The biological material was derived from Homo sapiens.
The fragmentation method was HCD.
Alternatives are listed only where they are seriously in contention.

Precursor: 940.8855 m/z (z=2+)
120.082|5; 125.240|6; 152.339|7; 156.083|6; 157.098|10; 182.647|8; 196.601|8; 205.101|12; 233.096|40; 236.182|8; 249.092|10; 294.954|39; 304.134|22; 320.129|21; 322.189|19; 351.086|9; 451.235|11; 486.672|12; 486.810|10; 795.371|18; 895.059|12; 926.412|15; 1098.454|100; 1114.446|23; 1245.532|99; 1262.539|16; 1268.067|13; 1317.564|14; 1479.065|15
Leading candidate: TMAM(ox)NAFGDMTNEEFR
Confidence: 70%
Other possibilities: TM(ox)AMNAFGDMTNEEFR - 30%
Protein match: Cathepsin L2 (CTSV, O60911); Position in protein: 74-89; Species: Homo sapiens
Explained peaks for the first candidate: 120.082 Imm-F; 205.101 a2; 233.096 b2; 304.134 b3; 320.129 internal-FGD; 322.189 y2; 451.235 y3; 795.371 y6; 926.412 y7; 1098.454 y9; 1245.532 y10